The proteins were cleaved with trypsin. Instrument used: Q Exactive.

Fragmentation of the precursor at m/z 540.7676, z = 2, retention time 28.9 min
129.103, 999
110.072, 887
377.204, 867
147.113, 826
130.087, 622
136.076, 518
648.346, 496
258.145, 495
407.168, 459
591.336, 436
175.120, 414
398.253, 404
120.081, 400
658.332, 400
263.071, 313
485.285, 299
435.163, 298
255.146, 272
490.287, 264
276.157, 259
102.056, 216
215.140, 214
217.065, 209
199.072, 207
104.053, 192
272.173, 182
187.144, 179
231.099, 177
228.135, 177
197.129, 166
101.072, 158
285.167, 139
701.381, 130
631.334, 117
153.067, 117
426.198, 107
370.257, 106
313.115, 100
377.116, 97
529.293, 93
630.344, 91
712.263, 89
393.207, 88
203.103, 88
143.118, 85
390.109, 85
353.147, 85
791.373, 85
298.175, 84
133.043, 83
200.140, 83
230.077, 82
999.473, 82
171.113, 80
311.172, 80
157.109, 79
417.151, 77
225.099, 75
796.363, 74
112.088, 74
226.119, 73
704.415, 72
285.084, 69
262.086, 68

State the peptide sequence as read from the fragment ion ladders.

With m/z 540.7676 and charge 2+, the precursor has a neutral mass of 1079.521 Da.

y series read C-terminus first; origin at water plus a proton (19.018):
y1 147.113: +128.095 = K
y2 276.157: +129.044 = E
y3 377.204: +101.047 = T
y4 490.287: +113.083 = L/I
y5 591.336: +101.049 = T
y6 704.415: +113.079 = L/I
From the last y ion to the intact peptide (MH+): 376.11 = a stretch of undetermined residues

b series, reading in from the N-terminus, initial value a proton (1.007):
b2 263.071: +262.064 = perhaps D + M(+15.99), or M + M (order unknown)
b3 377.116: +114.045 = N

From these steps alone: [262.064]NLTLTEK. Mass does not tell L from I, so L stands for either.

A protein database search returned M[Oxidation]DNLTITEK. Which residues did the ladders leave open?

M[Oxidation]D weighs 262.062, for the gap of 262.064.
Total: 1079.517 Da calculated, 1079.521 Da from the precursor.

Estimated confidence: confident, 99%
Fragment assignments:
mz,ion
129.10,y1-H2O
377.20,y3
147.11,y1
130.09,y1-NH3
258.15,y2-H2O
591.34,y5
263.07,b2
490.29,y4
276.16,y2
102.06,Imm-E
199.07,b2-CH4SO
104.05,Imm-M
426.20,b4-CH4SO
313.12,b3-CH4SO
377.12,b3
704.42,y6